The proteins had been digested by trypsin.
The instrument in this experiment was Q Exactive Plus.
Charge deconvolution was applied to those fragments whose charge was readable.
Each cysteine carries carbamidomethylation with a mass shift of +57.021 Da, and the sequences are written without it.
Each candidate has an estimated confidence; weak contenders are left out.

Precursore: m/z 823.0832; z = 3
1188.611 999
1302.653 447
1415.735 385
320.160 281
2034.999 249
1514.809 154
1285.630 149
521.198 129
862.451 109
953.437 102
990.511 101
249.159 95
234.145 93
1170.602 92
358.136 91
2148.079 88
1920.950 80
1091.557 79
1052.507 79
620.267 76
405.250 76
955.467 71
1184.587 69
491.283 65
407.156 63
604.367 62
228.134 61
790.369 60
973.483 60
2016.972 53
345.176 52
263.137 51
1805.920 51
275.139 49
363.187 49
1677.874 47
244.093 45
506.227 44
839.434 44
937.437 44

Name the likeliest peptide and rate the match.
VGYINDQYVLNPTQEELKESK - 0.99

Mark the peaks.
{"234.15": "y2", "363.19": "y3", "491.28": "y4", "604.37": "y5", "862.45": "y7", "990.51": "y8", "1091.56": "y9", "1188.61": "y10", "1302.65": "y11", "1415.74": "y12", "1514.81": "y13", "1677.87": "y14", "839.43": "y14^2", "1805.92": "y15", "1920.95": "y16", "2035.00": "y17", "2148.08": "y18", "1184.59": "y20^2", "320.16": "b3", "790.37": "b7", "953.44": "b8", "1052.51": "b9", "345.18": "y3-H2O", "973.48": "y8-NH3", "1170.60": "y10-H2O", "1285.63": "y11-NH3", "2016.97": "y17-H2O", "228.13": "int IN", "244.09": "int DQ", "263.14": "int YV", "358.14": "int NDQ", "407.16": "int DQY", "506.23": "int YIND", "521.20": "int NDQY"}

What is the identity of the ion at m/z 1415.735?
Identity of m/z 1415.735: y12 - the last 12 residues (LNPTQEELKESK), charge 1+.

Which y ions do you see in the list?
y2, y3, y4, y5, y7, y8, y9, y10, y11, y12, y13, y14, y15, y16, y17, y18 and y20.

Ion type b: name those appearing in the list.
b3, b7, b8 and b9.

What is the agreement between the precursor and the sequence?
Expected m/z 823.0832; deviation 0.0 ppm.